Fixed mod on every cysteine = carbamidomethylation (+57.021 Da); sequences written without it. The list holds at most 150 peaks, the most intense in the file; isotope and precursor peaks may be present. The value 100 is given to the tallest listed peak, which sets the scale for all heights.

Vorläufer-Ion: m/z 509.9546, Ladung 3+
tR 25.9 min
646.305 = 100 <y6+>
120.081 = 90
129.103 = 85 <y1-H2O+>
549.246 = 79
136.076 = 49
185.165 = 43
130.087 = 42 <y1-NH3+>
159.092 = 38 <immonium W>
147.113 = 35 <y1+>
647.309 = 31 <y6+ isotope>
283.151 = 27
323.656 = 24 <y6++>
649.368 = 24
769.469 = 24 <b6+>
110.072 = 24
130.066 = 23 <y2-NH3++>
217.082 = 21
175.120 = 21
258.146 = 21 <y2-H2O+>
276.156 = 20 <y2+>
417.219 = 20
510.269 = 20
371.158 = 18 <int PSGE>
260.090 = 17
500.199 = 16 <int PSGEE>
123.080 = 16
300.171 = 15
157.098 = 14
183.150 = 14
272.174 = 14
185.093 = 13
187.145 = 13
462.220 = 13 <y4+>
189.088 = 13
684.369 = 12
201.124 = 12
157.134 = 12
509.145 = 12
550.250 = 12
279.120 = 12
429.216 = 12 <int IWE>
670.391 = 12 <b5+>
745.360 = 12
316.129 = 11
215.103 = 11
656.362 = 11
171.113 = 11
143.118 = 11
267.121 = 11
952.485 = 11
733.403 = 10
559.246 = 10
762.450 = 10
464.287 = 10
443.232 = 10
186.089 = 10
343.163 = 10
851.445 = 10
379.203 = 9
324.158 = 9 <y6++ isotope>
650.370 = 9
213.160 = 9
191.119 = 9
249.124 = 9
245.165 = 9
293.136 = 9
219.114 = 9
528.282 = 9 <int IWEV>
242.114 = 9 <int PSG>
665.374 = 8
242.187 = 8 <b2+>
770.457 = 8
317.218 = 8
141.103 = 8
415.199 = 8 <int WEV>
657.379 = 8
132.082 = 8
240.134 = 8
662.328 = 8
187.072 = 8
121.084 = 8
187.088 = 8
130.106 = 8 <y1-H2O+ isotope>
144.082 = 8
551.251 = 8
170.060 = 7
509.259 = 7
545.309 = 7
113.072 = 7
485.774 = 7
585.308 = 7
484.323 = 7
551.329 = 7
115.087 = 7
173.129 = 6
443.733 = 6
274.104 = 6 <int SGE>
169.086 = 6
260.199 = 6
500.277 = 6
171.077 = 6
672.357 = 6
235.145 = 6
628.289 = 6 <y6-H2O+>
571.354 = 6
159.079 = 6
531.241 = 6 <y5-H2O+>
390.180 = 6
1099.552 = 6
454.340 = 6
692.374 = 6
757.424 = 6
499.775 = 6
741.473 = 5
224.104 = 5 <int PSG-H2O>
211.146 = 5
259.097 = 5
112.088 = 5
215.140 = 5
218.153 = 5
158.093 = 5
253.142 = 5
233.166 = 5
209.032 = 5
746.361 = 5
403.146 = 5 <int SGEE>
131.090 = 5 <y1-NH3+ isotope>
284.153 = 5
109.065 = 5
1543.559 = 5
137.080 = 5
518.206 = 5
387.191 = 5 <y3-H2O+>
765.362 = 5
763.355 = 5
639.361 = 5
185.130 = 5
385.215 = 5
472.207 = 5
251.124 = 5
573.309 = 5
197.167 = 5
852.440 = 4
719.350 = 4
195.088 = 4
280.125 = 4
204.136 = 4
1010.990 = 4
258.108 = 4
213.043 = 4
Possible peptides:
1. IKIWEVLPSGEEK (confidence 0.99)
Modified residues: none | Elemental formula: C71H114N16O21 | Matched intensity: 32% | Bond coverage: 7 of 12 | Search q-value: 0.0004 | From protein: Uncharacterized protein (NITMOv2_3628, A0A0K2GGD6) | Taxon: Nitrospira moscoviensis | Stretches of unproven order: I1-K2, I3-E5, P8-S9, G10-E11

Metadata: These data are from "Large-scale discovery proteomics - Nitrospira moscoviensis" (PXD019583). The sample was prepared from Nitrospira moscoviensis. The peptides result from digestion with trypsin. These spectra were measured on Q Exactive.